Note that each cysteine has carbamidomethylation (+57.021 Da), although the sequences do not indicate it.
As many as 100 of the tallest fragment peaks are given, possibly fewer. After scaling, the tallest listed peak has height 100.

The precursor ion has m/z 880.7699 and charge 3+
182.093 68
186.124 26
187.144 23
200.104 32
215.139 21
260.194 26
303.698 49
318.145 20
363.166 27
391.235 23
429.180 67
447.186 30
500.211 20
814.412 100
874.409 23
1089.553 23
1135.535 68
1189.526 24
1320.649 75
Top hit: QAYTAELDLSDIGKGTYPYYMLK
Reliability: high
Modified residues: none; Formula: C121H182N26O38S; Theoretical neutral mass: 2639.2829 Da; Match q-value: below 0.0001; Protein: Glutamine--fructose-6-phosphate aminotransferase [isomerizing] (glmS, Q8DTY0); Taxon: Streptococcus mutans
Fragment assignments: y6 = 814.412, b12 = 1320.649, y9 = 1135.535, b2-H2O = 182.093, b2 = 200.104, b4-NH3 = 447.186, b3 = 363.166, y2 = 260.194, int GK = 186.124, b11-H2O = 1189.526, b8-H2O = 874.409, y3 = 391.235

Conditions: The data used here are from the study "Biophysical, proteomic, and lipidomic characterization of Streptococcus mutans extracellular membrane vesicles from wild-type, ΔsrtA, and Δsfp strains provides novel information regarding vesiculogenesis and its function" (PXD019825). The biological source of the sample is Streptococcus mutans serotype C. Proteins were subjected to digestion with trypsin. Which instrument? Q Exactive HF.